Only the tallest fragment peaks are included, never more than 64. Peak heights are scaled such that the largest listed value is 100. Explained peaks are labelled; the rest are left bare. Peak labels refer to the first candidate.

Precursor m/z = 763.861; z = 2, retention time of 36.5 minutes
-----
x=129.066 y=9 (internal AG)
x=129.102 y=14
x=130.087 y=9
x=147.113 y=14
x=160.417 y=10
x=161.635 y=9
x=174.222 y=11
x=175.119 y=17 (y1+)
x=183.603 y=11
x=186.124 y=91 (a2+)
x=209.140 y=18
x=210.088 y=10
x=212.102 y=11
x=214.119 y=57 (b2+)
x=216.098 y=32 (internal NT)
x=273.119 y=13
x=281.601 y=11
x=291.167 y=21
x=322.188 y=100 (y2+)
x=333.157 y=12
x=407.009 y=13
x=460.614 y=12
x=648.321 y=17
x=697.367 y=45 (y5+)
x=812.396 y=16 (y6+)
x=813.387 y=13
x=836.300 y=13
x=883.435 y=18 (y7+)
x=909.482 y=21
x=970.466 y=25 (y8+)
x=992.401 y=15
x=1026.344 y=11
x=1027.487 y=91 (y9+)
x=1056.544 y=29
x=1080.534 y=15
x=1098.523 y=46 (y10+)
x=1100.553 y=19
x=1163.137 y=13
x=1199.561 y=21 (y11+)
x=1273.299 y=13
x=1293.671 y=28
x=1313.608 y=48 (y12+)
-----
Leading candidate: NVNTAGSADFIDFR (fairly high)
Modified residues: none
Calculated monoisotopic mass: 1525.7161 Da
Intensity explained: 60%
Cleavages seen: 10 of 13
Source protein: Fibronectin, type III domain protein (Fjoh_0183, A5FNJ9)
Residues: 359-372
Taxon: Flavobacterium johnsoniae
Stretches of unproven order: N1-V2, F10-D12

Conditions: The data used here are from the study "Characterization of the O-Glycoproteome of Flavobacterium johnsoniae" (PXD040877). The biological material was derived from Flavobacterium johnsoniae UW101. Sample details: strain: UW101; extract: SDS-PAGE gel bands, trypsin digest. Protease: trypsin. The measurements were made on Orbitrap Fusion Lumos.